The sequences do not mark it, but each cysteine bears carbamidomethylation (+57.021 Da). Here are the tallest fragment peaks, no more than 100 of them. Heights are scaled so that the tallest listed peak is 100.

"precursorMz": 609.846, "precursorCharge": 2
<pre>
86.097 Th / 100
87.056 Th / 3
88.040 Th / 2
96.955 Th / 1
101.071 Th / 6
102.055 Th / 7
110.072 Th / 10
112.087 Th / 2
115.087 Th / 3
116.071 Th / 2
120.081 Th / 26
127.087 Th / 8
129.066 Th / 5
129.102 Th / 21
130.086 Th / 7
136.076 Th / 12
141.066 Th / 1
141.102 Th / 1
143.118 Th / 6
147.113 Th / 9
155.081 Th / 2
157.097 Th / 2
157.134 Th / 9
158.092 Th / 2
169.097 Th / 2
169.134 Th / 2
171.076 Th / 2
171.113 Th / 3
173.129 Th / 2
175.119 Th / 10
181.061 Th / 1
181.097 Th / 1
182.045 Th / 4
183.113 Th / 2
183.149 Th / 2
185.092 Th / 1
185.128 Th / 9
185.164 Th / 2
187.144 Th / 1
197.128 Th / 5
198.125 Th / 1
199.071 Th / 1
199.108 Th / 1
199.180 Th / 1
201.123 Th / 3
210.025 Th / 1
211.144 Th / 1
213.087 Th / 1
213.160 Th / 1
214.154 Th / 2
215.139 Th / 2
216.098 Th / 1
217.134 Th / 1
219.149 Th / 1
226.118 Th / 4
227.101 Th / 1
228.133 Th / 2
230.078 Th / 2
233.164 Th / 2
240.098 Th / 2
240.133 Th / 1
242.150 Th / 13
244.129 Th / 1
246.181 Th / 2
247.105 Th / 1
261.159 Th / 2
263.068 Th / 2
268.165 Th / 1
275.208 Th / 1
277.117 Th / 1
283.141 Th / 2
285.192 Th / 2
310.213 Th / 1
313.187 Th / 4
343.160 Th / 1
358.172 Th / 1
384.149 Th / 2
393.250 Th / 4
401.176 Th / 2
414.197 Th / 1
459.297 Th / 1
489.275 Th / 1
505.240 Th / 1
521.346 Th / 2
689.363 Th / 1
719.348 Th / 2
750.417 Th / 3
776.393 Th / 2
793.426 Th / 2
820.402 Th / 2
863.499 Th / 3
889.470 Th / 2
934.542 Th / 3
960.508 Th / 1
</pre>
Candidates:
  AGIALNDK[Carbamyl]FVK (65%)
Neutral mass: 1217.677 Da
What each peak is: y1 +K (147.113) | y2 +V (246.181) | y3 +F (393.250) | y6 +NDK[Carbamyl] (793.426) | y8^2 +AL (489.275) | b2 +AG (129.066) | b3 +I (242.150) | b4 +A (313.187) | y1-18 (129.102) | y1-17 (130.086) | y6-17 (776.393) | y7-17 (889.470) | y8-17 (960.508) | a2 (101.071) | a3 (214.154) | a4 (285.192) | int(GI-28) (143.118) | int(IA-28) (157.134) | int(GI) (171.113) | int(IA) (185.128) | int(LN) (228.133) | int(ND) (230.078) | int(LND) (343.160) | int(NDK[Carbamyl]) (401.176) | int(ALND) (414.197) | imm L/I (86.097) | imm N (87.056) | imm D (88.040) | imm F (120.081)

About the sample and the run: For digestion, trypsin was used. Fragmented using HCD.